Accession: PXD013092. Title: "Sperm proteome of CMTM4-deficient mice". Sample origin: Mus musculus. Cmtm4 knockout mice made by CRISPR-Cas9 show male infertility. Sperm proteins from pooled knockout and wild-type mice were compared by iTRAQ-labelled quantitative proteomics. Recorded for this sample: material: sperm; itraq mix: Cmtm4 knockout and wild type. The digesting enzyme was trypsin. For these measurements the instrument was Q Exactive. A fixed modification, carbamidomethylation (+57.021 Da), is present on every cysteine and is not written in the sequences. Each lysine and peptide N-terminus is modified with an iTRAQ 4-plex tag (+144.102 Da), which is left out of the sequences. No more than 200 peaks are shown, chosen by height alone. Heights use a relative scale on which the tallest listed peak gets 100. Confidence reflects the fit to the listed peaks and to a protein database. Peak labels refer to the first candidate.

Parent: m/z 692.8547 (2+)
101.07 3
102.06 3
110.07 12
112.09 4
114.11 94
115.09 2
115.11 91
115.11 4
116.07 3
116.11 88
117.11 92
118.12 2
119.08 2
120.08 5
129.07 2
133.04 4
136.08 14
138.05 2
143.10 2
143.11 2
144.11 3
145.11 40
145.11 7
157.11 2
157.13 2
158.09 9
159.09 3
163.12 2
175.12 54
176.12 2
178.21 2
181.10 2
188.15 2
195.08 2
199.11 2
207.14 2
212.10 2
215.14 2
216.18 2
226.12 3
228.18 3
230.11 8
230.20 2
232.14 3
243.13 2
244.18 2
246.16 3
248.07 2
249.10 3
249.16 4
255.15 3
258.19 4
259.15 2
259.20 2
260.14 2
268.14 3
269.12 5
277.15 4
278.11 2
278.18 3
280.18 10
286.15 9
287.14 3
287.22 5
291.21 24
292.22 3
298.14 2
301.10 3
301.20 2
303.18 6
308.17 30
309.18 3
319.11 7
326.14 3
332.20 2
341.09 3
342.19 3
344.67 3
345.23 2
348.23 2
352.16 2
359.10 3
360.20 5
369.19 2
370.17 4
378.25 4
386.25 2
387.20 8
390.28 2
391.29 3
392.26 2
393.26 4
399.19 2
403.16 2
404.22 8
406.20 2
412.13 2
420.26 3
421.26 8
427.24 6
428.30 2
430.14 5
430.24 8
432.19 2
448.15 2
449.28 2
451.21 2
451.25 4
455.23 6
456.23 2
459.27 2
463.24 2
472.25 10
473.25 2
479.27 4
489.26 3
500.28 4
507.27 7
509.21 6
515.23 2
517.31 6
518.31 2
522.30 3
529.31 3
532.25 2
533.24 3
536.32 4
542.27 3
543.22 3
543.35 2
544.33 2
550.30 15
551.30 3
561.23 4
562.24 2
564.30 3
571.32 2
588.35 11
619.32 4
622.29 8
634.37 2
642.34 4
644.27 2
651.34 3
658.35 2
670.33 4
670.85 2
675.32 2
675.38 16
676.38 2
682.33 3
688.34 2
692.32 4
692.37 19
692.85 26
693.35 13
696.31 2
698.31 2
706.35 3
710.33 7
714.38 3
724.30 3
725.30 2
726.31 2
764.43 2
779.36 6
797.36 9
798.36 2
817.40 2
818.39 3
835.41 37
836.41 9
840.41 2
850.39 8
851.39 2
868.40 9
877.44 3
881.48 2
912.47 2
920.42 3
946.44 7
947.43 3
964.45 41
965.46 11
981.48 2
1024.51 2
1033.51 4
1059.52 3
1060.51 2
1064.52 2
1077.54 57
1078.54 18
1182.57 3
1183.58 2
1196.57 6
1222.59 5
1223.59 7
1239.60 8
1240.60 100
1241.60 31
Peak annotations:
m/z 175.12: y1 +R
m/z 303.18: y2 +Q
m/z 404.22: y3 +T
m/z 517.31: y4 +L
m/z 588.35: y5 +A
m/z 675.38: y6 +S
m/z 835.41: y7 +C
m/z 964.45: y8 +E
m/z 1077.54: y9 +L
m/z 308.17: b1 +Y
m/z 421.26: b2 +L
m/z 550.30: b3 +E
m/z 710.33: b4 +C
m/z 797.36: b5 +S
m/z 868.40: b6 +A
m/z 981.48: b7 +L
m/z 157.11: y1-H2O
m/z 158.09: y1-NH3
m/z 286.15: y2-NH3
m/z 387.20: y3-NH3
m/z 500.28: y4-NH3
m/z 571.32: y5-NH3
m/z 658.35: y6-NH3
m/z 817.40: y7-H2O
m/z 818.39: y7-NH3
m/z 946.44: y8-H2O
m/z 1059.52: y9-H2O
m/z 1060.51: y9-NH3
m/z 779.36: b5-H2O
m/z 850.39: b6-H2O
m/z 1064.52: b8-H2O
m/z 280.18: a1
m/z 393.26: a2
m/z 522.30: a3
m/z 682.33: a4
m/z 840.41: a6
m/z 692.85: p++
m/z 212.10: internal-TQ-H2O
m/z 215.14: internal-LT
m/z 230.11: internal-TQ
m/z 243.13: internal-LE
m/z 248.07: internal-CS
m/z 301.10: internal-CSA-H2O
m/z 319.11: internal-CSA
m/z 403.16: internal-LEC
m/z 432.19: internal-CSAL
m/z 448.15: internal-ECSA
m/z 101.07: Imm-Q
m/z 102.06: Imm-E
m/z 112.09: Imm-R-NH3
m/z 133.04: Imm-C(cam)
m/z 136.08: Imm-Y
m/z 145.11: whole tag
m/z 114.11: reporter ion
m/z 115.11: reporter ion
m/z 115.11: reporter ion
m/z 116.11: reporter ion
m/z 117.11: reporter ion
m/z 118.12: reporter ion 13C
m/z 176.12: y1 13C
m/z 309.18: b1 13C
m/z 518.31: y4 13C
m/z 551.30: b3 13C
m/z 676.38: y6 13C
m/z 693.35: p++ 13C
m/z 798.36: b5 13C
m/z 836.41: y7 13C
m/z 851.39: b6-H2O 13C
m/z 965.46: y8 13C
m/z 1078.54: y9 13C
Interpretation: YLECSALTQR - high, 99%
PTMs: only the fixed ones
Theoretical neutral mass: 1383.6938 Da
Matched intensity: 63%
Bonds covered: 9 of 9